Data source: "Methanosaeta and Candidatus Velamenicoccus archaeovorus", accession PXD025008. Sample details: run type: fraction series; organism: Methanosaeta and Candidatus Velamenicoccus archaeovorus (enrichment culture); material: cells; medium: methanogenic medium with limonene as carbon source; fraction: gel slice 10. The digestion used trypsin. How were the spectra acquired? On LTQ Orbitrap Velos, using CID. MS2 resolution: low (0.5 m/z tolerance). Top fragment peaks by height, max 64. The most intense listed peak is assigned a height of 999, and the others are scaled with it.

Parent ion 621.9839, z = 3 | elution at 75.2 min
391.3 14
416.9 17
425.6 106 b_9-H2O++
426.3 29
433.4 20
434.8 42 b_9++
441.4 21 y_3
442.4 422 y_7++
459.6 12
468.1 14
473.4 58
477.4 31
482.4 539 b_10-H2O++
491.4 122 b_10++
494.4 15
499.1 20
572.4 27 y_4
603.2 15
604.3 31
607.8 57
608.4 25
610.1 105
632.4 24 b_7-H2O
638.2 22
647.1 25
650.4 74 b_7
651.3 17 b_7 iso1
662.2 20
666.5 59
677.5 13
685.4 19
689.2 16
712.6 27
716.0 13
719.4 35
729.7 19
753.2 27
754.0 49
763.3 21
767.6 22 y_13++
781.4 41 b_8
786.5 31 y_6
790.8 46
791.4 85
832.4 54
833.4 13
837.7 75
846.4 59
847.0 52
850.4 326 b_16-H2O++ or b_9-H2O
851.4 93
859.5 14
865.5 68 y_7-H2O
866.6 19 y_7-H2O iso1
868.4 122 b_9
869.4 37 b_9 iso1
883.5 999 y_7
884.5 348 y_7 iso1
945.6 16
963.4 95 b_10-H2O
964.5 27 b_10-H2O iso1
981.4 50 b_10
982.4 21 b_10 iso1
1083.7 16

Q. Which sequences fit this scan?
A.
1) TASAYGVMSIPTLMFFK (confidence 99%)

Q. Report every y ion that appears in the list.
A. y3, y4, y6, y7 and y13.

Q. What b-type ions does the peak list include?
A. b7, b8, b9 and b10.